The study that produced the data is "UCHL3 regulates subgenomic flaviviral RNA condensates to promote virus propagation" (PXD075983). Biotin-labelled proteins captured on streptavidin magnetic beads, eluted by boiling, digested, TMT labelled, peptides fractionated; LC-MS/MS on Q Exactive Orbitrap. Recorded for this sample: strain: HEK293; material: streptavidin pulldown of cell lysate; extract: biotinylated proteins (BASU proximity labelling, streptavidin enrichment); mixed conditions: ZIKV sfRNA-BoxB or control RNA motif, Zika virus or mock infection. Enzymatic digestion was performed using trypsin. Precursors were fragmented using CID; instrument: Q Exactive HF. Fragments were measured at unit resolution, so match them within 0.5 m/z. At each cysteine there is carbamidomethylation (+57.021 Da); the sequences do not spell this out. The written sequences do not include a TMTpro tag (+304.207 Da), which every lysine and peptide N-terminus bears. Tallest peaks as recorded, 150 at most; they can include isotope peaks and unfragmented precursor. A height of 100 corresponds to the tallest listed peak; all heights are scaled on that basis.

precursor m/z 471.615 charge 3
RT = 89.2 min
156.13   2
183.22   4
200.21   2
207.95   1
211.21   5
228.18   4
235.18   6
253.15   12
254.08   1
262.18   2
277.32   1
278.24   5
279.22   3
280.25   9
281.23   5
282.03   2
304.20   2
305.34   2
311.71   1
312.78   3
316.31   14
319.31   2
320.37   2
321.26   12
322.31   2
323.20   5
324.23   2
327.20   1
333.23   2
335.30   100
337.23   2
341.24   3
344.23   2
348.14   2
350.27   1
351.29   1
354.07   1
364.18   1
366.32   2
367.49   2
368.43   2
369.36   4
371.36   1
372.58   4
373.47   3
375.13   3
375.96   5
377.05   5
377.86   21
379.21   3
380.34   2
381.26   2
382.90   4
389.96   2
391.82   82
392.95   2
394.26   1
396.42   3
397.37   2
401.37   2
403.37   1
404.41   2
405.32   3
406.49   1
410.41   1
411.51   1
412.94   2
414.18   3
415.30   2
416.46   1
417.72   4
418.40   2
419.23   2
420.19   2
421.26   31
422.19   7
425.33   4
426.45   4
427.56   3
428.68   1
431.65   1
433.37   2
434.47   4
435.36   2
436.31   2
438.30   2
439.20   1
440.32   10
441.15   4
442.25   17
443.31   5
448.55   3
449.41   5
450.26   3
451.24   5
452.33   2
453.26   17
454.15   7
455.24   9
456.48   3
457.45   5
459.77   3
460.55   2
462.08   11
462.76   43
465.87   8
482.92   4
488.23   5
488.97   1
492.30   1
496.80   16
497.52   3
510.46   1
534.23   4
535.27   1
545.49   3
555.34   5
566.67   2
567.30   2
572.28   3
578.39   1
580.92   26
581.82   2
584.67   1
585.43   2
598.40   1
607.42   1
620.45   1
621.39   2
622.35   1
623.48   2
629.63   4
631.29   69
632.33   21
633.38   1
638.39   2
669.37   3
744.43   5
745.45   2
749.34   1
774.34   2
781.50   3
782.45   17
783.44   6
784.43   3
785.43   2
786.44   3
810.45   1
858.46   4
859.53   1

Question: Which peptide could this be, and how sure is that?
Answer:
* HINLPLPAPH, high

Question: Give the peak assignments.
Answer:
253.15 → y2+
316.31 → y6++
335.30 → b3++
391.82 → b4++
421.26 → y4+
422.19 → y4+ isotope
440.32 → b5++
442.25 → b1+
443.31 → b1+ isotope
465.87 → precursor-H2O+++
496.80 → b6++
534.23 → y5+
535.27 → y5+ isotope
555.34 → b2+
580.92 → b8++
631.29 → y6+
632.33 → y6+ isotope
669.37 → b3+
744.43 → y7+
745.45 → y7+ isotope
782.45 → b4+
783.44 → b4+ isotope
858.46 → y8+
859.53 → y8+ isotope

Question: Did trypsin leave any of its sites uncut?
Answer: None were missed.

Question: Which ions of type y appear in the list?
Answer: y2, y4, y5, y6, y7 and y8.